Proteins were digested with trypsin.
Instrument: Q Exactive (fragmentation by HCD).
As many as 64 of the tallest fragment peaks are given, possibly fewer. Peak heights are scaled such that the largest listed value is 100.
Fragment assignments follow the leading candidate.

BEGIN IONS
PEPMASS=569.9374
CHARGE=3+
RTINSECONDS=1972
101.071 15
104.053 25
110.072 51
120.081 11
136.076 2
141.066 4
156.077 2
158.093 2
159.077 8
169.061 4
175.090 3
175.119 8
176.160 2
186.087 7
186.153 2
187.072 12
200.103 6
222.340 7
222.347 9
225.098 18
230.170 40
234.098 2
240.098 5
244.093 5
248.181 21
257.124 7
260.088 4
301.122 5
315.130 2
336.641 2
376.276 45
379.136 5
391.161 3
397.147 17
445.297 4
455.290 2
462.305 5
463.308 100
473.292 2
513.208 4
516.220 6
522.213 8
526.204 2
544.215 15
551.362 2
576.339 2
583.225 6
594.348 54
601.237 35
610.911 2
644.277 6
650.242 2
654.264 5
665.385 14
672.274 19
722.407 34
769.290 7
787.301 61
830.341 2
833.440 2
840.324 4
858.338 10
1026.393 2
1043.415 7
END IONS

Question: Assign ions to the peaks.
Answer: 376.276 -> y1 +K[TMT6plex], 463.308 -> y2 +S, 594.348 -> y3 +M, 665.385 -> y4 +A, 722.407 -> y5 +G, 225.098 -> b2 +HS, 397.147 -> b4 +GD, 544.215 -> b5 +F, 601.237 -> b6 +G, 301.122 -> b6++, 672.274 -> b7 +A, 336.641 -> b7++, 787.301 -> b8 +D, 858.338 -> b9 +A, 1043.415 -> b11 +QG, 522.213 -> b11++, 445.297 -> y2-H2O, 576.339 -> y3-H2O, 833.440 -> y6-NH3, 379.136 -> b4-H2O, 526.204 -> b5-H2O, 583.225 -> b6-H2O, 654.264 -> b7-H2O, 769.290 -> b8-H2O, 840.324 -> b9-H2O, 1026.393 -> b11-NH3, 513.208 -> b11-H2O++, 516.220 -> a5, 644.277 -> a7, 830.341 -> a9, 158.093 -> int. QG-CO, 159.077 -> int. AD-CO, 186.087 -> int. QG, 187.072 -> int. AD, 200.103 -> int. AQ, 244.093 -> int. GAD, 257.124 -> int. AQG, 260.088 -> int. SGD, 315.130 -> int. DAQ, 391.161 -> int. DFGA, 101.071 -> immonium Q, 104.053 -> immonium M, 110.072 -> immonium H, 120.081 -> immonium F, 230.170 -> cleaved tag

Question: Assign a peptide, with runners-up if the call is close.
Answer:
- HSGDFGADAQGAMSK[TMT6plex] [almost certain, 99%]

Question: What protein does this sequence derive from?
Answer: Myoglobin (Mb, P04247), residues 120 to 134.

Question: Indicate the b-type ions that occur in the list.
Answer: b2, b4, b5, b6, b7, b8, b9 and b11.

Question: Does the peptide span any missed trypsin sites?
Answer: None.

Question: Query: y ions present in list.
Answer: y1, y2, y3, y4 and y5.